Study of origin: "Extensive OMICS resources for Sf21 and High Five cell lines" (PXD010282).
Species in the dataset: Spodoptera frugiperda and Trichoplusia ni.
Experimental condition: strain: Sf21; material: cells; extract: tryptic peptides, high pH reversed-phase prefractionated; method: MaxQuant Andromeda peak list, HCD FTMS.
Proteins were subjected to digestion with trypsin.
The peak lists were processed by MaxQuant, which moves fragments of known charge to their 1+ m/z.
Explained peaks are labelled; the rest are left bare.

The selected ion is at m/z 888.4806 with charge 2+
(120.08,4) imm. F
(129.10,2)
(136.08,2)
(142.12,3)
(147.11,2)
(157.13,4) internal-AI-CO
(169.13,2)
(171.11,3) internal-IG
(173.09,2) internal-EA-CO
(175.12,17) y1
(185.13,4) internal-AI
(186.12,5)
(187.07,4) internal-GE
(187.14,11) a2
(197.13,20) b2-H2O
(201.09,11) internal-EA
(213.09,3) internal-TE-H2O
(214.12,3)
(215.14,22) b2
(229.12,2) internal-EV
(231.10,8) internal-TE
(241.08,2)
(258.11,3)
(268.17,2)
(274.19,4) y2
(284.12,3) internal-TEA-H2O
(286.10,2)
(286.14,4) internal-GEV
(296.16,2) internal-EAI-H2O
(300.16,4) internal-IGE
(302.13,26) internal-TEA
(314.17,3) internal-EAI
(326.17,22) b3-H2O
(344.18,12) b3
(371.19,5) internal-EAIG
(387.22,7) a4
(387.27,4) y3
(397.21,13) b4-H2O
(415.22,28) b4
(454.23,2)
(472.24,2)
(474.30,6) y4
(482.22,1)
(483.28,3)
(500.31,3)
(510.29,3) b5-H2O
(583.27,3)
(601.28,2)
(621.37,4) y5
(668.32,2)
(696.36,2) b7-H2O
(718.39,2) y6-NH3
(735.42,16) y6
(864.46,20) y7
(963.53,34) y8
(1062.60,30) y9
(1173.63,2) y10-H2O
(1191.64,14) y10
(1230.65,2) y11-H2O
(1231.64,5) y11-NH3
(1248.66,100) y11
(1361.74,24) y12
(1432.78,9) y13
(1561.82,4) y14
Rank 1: LTEAIGEVVENFSLVR (near certain)
Modified residues: none | Monoisotopic mass: 1774.9465 Da | Precursor mass error: +0.1 ppm | Backbone bonds with an ion: 14 of 15